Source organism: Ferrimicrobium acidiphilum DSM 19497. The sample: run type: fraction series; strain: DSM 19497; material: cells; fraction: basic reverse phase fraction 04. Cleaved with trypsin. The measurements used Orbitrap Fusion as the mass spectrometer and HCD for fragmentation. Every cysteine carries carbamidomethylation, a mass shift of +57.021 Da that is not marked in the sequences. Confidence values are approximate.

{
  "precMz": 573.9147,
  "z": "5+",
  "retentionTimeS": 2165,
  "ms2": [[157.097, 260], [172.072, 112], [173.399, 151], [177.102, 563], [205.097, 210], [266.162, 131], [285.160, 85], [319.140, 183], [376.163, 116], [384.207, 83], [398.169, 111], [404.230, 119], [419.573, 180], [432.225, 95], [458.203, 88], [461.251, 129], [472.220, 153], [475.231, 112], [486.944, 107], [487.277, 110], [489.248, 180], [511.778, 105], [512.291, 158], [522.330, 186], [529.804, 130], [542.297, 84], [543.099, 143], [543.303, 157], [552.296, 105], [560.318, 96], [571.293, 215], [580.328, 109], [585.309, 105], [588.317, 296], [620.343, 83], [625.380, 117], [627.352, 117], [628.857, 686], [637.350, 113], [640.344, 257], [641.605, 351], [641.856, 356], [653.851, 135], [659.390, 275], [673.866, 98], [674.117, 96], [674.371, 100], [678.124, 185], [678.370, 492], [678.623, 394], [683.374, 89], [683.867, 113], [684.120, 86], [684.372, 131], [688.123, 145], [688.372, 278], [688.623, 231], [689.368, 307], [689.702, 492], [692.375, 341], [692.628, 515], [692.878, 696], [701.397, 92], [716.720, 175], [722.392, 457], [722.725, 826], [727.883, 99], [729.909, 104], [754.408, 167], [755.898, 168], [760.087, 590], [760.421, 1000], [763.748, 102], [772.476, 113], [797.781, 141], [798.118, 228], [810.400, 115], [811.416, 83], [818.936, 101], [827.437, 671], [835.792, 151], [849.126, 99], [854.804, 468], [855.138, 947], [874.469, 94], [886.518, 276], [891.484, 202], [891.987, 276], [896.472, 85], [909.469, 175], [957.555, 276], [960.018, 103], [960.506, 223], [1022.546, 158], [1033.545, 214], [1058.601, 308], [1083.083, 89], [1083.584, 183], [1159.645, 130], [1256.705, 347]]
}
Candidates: {"VGFGNIIVFHKPANDPTTANIHYLVK": 0.99}
Formula: C134H205N35O35
Calculated mass: 2864.5337 Da
Matched intensity: 56%
Cleavages seen: 18 of 25
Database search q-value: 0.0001
Measured neutral mass: 2864.537 Da
Residues whose order the peaks leave open: V1-G2, P12-D15, Y23-K26
What each peak is:
| m/z | ion |
|---|---|
| 760.421 | y(20)+++ M+1 |
| 855.138 | y(23)+++ M+1 |
| 722.725 | y(19)+++ M+1 |
| 628.857 | y(11)++ |
| 827.437 | y(15)++ |
| 760.087 | y(20)+++ |
| 689.702 | y(18)+++ M+1 |
| 854.804 | y(23)+++ |
| 722.392 | y(19)+++ |
| 1256.705 | y(11) |
| 1058.601 | y(9) |
| 689.368 | y(18)+++ |
| 588.317 | b(6) |
| 891.987 | y(16)++ M+1 |
| 886.518 | y(7) |
| 957.555 | y(8) |
| 659.390 | y(5) |
| 157.097 | b(2) |
| 640.344 | y(17)+++ |
| 798.118 | y(21)+++ M+1 |
| 571.293 | b(6)-NH3 |
| 1033.545 | y(18)++ |
| 891.484 | y(16)++ |
| 522.330 | y(4) |
| 1083.584 | y(19)++ M+1 |
| 319.140 | internal FGN |
| 419.573 | y(11)+++ |
| 835.792 | y(22)+++ |
| 797.781 | y(21)+++ |
| 684.372 | b(7)-NH3 |
| 1159.645 | y(10) |
| 529.804 | y(9)++ |
| 376.163 | internal GFGN |
| 772.476 | y(6) |
| 475.231 | b(5) |
| 398.169 | internal PAND |
| 580.328 | y(10)++ |
| 960.018 | y(17)++ |
| 560.318 | a(6) |
| 432.225 | internal FGNI |
| 701.397 | b(7) |
| 1083.083 | y(19)++ |
| 458.203 | b(5)-NH3 |
| 384.207 | internal VFH |
| 620.343 | y(11)-NH3++ |